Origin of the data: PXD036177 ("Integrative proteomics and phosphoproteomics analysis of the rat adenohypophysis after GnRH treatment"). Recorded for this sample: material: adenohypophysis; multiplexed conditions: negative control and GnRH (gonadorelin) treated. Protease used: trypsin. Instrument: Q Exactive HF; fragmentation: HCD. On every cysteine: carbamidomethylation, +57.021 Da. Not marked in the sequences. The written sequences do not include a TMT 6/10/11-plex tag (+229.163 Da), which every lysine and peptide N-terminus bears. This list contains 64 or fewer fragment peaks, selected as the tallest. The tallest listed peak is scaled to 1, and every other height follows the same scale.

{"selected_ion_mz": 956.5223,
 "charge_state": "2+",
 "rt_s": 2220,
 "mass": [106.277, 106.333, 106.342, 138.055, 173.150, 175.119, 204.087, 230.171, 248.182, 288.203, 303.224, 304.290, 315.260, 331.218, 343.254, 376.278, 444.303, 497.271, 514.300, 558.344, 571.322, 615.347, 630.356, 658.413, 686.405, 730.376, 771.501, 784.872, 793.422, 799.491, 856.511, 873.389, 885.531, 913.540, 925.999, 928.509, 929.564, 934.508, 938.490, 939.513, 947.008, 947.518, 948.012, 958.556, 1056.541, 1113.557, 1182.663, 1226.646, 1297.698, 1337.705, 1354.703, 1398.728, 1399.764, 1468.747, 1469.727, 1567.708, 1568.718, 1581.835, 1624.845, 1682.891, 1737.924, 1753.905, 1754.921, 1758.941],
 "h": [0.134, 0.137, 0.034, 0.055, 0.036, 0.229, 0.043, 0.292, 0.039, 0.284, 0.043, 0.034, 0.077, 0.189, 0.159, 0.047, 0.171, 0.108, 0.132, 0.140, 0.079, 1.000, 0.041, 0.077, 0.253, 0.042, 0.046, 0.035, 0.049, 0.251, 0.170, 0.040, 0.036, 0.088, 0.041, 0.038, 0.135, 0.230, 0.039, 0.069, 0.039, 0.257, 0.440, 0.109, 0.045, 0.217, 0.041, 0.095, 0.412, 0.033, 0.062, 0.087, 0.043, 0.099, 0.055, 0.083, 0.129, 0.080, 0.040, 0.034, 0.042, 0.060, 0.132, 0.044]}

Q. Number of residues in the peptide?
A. 15 residues in total.

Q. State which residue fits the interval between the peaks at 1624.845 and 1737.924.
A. The distance between the peaks is 113.079, which fits the residue mass of leucine or isoleucine (L/I), 113.084.

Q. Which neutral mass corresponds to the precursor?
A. 1911.030 Da, from (m/z − 1.00728) × 2.

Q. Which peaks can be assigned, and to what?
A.
y1 +R: 175.119
y2 +L: 288.203
y4 +PE: 514.300
y5 +T: 615.347
y6 +D: 730.376
y9 +TPQ: 1056.541
y10 +G: 1113.557
y11 +L: 1226.646
y12 +Q: 1354.703
y13 +N: 1468.747
y14 +L: 1581.835
b1 +T: 331.218
b2 +L: 444.303
b3 +N: 558.344
b4 +Q: 686.405
b5 +L: 799.491
b6 +G: 856.511
b9 +TPQ: 1182.663
b10 +D: 1297.698
b13 +TPE: 1624.845
b14 +L: 1737.924
y4-NH3: 497.271
a1: 303.224
a4: 658.413
prec-H2O++: 947.518
prec-NH3++: 948.012
tag ion: 230.171

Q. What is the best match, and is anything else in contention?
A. TLNQLGTPQDTPELR
Match confidence: 0.99

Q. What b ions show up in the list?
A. b1, b2, b3, b4, b5, b6, b9, b10, b13 and b14.

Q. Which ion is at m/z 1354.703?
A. The peak at m/z 1354.703 is y12: the last 12 residues (QLGTPQDTPELR), charge 1+.

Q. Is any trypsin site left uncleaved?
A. Missed sites: 0.